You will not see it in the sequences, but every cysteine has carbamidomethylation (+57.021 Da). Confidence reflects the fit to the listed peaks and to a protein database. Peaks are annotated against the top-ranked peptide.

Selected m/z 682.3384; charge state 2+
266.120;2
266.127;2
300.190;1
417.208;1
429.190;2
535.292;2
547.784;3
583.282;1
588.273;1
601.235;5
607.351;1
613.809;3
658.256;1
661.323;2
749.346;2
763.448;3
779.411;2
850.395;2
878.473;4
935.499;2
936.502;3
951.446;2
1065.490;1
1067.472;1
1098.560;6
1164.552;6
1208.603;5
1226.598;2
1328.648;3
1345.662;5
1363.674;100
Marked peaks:
607.351  y5
763.448  y7 +GV
878.473  y8 +N[Deamidated]
935.499  y9 +G
1098.560  y10 +Y
1226.598  y11 +Q
613.809  y11++
266.127  b2 +HQ
429.190  b3 +Y
601.235  b5 +GN[Deamidated]
658.256  b6 +G
1208.603  y11-H2O
1363.674  prec
Candidate: HQYGN[Deamidated]GVAIFTR
Chance of being right: 0.99
Modifications: deamidation on N5
Elemental formula: C61H90N18O18
Calculated mass: 1362.6680 Da
Intensity explained: 77%
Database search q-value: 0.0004
Neutral mass: 1362.662 Da
Order not shown by the fragments: A8-R12

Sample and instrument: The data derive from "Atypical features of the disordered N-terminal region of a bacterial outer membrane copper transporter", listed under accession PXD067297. The sample is from Caulobacter vibrioides NA1000. Proteins were subjected to digestion with trypsin. The peptides were measured on timsTOF Pro.